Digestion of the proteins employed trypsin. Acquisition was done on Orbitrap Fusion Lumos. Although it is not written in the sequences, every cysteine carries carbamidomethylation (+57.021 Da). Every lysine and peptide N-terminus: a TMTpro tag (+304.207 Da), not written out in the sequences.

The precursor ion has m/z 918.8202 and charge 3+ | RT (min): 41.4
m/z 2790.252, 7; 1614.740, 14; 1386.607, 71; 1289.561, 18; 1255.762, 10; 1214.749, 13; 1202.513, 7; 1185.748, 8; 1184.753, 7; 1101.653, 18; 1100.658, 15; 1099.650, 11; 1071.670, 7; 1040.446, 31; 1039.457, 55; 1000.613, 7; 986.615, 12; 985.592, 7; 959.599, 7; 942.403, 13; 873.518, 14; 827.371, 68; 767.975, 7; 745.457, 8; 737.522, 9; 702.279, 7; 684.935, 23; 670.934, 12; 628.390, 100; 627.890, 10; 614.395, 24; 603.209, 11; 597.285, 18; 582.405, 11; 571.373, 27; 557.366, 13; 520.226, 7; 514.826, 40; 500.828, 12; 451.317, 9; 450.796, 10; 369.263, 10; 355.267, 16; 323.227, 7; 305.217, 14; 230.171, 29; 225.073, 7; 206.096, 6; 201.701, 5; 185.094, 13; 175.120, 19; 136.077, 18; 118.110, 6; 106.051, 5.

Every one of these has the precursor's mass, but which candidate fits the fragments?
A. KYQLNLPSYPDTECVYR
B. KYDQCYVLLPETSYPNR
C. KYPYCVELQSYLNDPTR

A, that is, KYQLNLPSYPDTECVYR.

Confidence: secure, 99%
Fragment annotation:
175.120: y(1)+
597.285: y(4)+
827.371: y(6)+
942.403: y(7)+
1039.457: y(8)+
1202.513: y(9)+
1289.561: y(10)+
1386.607: y(11)+
737.522: b(1)+
369.263: b(1)++
450.796: b(2)++
514.826: b(3)++
571.373: b(4)++
1255.762: b(5)+
628.390: b(5)++
684.935: b(6)++
767.975: b(8)-H2O++
185.094: int. PS
603.209: int. PDTEC
702.279: int. PDTECV
136.077: Y immonium
305.217: whole tag